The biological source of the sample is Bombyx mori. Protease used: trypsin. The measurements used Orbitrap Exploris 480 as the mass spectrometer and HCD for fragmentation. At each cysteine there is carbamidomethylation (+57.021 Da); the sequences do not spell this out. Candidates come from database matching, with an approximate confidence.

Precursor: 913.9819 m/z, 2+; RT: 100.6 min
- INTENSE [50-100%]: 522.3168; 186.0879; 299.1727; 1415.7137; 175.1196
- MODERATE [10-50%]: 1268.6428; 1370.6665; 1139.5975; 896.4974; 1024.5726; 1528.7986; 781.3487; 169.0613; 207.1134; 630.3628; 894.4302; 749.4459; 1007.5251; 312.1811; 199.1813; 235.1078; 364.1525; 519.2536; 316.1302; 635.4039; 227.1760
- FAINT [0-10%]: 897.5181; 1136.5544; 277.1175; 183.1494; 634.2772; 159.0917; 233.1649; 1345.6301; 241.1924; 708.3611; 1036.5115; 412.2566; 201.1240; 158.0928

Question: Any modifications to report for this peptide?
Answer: No reportable modification.

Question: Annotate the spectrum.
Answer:
* 175.1196 = y1
* 312.1811 = y2
* 522.3168 = y4
* 635.4039 = y5
* 749.4459 = y6
* 1024.5726 = y8
* 1139.5975 = y9
* 1268.6428 = y10
* 1415.7137 = y11
* 708.3611 = y11++
* 1528.7986 = y12
* 186.0879 = b2
* 299.1727 = b3
* 412.2566 = b4
* 169.0613 = b2-NH3
* 158.0928 = a2
* 199.1813 = LL-CO internal
* 227.1760 = LL internal
* 277.1175 = FE internal

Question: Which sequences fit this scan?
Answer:
  GQLLFEDQFNIPIHR - 0.99

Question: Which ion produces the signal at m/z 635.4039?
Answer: mz=635.4039; ion=y5; description=the last 5 residues (IPIHR), charge 1+

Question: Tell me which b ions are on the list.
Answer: b2, b3 and b4.

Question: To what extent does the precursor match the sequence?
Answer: theoretical_mz=913.9810; error=+0.9 ppm.